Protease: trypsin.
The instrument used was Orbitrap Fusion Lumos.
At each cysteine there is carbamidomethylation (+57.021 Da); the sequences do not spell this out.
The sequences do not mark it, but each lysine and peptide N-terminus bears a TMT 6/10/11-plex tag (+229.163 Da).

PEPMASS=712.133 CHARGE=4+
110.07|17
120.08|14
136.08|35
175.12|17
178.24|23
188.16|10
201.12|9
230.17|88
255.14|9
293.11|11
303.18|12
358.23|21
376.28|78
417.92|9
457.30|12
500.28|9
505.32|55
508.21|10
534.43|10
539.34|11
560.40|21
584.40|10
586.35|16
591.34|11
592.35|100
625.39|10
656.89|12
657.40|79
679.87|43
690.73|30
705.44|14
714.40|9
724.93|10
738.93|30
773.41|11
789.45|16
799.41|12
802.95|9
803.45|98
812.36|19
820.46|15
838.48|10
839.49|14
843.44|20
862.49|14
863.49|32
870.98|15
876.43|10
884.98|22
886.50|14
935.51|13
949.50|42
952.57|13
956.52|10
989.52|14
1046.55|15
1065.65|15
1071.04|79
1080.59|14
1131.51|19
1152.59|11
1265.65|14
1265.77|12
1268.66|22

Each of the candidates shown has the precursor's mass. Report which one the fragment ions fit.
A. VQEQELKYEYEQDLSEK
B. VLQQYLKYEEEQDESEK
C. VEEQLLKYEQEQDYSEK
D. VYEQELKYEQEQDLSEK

VQEQELKYEYEQDLSEK, candidate A. Ion types: b and y; matched: 16 for A, 3 for B, 3 for C and 8 for D.

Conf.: 99%
Annotation:
136.08	immonium Y
201.12	internal LS
230.17	intact tag
293.11	internal YE
376.28	y1
457.30	b2
505.32	y2
586.35	b3
592.35	y3
657.40	b7++
705.44	y4
714.40	b4
738.93	b8++
803.45	b9++
820.46	y5
843.44	b5
884.98	b10++
949.50	b11++
956.52	b6
1071.04	b13++